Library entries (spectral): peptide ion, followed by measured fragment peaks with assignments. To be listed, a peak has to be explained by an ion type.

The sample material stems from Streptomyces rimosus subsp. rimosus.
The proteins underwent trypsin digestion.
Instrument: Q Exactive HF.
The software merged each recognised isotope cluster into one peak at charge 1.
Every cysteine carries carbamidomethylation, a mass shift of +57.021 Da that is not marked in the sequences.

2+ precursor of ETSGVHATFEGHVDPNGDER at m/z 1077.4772
175.120   7 [y1]
209.103   3 [int HA]
304.162   27 [y2]
583.282   3 [a6]
593.274   5 [b6-H2O]
611.281   11 [b6]
654.320   4 [a7]
664.307   4 [b7-H2O]
670.285   3 [y6-NH3]
682.316   9 [b7]
687.307   100 [y6]
765.355   3 [b8-H2O]
783.367   5 [b8]
802.332   8 [y7]
901.402   4 [y8]
1038.468   4 [y9]
1041.459   3 [b10-H2O]
1059.476   9 [b10]
1095.483   12 [y10]
1116.498   2 [b11]
1224.523   4 [y11]
1253.556   6 [b12]
1352.637   3 [b13]
1371.600   9 [y12]
1449.638   14 [b14-H2O]
1467.651   36 [b14]
1472.642   18 [y13]
1543.677   17 [y14]
1662.719   2 [y15-H2O]
1680.738   17 [y15]
1850.789   7 [b18]
1923.865   3 [y18]
2153.957   70 [precursor]
Est. probability: 99%

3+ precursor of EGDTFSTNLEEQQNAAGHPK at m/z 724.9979
169.061   28 [b2-H2O]
171.077   19 [int ST-H2O]
189.087   21 [int ST]
216.098   17 [int TN]
217.082   19 [int DT]
228.135   14 [int NL]
244.166   83 [y2]
284.088   41 [b3-H2O]
303.131   22 [int STN]
385.136   100 [b4-H2O]
403.146   13 [b4]
416.216   15 [int STNL]
438.247   35 [y4]
509.286   47 [y5]
580.323   36 [y6]
694.365   68 [y7]
805.396   31 [y8-NH3]
822.424   46 [y8]
933.458   38 [y9-NH3]
950.483   44 [y9]
965.414   18 [b9]
1079.525   87 [y10]
1190.559   16 [y11-H2O]
1191.544   26 [y11-NH3]
1208.568   90 [y11]
1321.651   37 [y12]
1435.695   26 [y13]
1536.740   19 [y14]
1623.775   45 [y15]
1770.844   20 [y16]
Est. probability: 99%

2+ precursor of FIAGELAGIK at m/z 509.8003
84.045   10 [imm. E-H2O]
84.082   6 [imm. K-NH3]
86.097   100 [imm. L/I]
102.056   10 [imm. E]
120.081   54 [imm. F]
129.103   11 [y1-H2O]
147.113   11 [y1]
157.134   12 [int IA-CO]
185.129   6 [int IA]
187.073   4 [int GE]
233.166   39 [a2]
261.161   7 [b2]
317.219   8 [y3]
388.256   4 [y4]
687.407   6 [y7]
758.444   29 [y8]
Est. probability: 99%

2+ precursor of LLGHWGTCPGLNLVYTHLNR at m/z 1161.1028
167.093   10 [int GH-CO]
175.119   9 [y1]
195.089   5 [int GH]
289.162   5 [y2]
324.145   5 [int HW]
381.169   5 [int GHW]
393.262   20 [a4]
402.246   7 [y3]
421.257   23 [b4]
539.308   9 [y4]
579.343   18 [a5]
607.338   20 [b5]
640.355   14 [y5]
664.358   8 [b6]
747.395   5 [b7-H2O]
765.405   8 [b7]
803.419   20 [y6]
902.487   7 [y7]
907.424   6 [b8-H2O]
925.437   13 [b8]
1396.774   73 [y12]
1518.784   7 [b14]
1556.802   28 [y13]
1657.847   17 [y14]
1697.858   5 [y15-NH3]
1714.873   77 [y15]
1883.916   5 [y16-NH3]
1900.955   63 [y16]
2038.012   16 [y17]
2095.035   18 [y18]
2321.207   100 [precursor]
Est. probability: 99%

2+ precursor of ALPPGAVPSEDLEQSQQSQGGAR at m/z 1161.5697
175.119   1 [y1]
323.172   5 [int PPGA]
325.188   1 [int PGAV]
360.202   1 [y4]
422.241   14 [int PPGAV]
507.295   1 [b6]
575.296   1 [y6]
578.367   2 [a7]
606.364   5 [b7]
850.393   2 [y16-NH3^2+]
918.440   2 [y9]
1046.505   3 [y10]
1175.547   1 [y11]
1288.630   4 [y12]
1403.653   2 [y13]
1698.766   2 [y16-H2O]
1716.782   45 [y16]
1815.843   2 [y17]
1943.893   1 [y19]
2040.961   4 [y20]
2120.000   3 [y21-H2O]
2138.016   100 [y21]
Est. probability: 99%

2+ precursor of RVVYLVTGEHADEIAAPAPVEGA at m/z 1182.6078
169.134   7 [int PV-CO]
197.129   8 [int PV]
258.109   5 [y3-H2O]
276.119   5 [y3]
326.172   13 [int PVE]
365.221   8 [int PAPV]
472.242   48 [y5]
494.264   8 [int PAPVE]
640.333   38 [y7]
711.370   13 [y8]
730.464   7 [b6]
1017.583   9 [b9]
1154.634   8 [b10]
1225.676   6 [b11]
1340.702   24 [b12]
1441.751   5 [a13]
1469.742   48 [b13]
1554.833   10 [a14]
1582.829   31 [b14]
1625.875   8 [a15]
1653.865   60 [b15]
1696.909   30 [a16]
1706.894   6 [b16-H2O]
1724.903   100 [b16]
1865.004   13 [a18]
1892.995   39 [b18]
2218.147   5 [b21]
Est. probability: 99%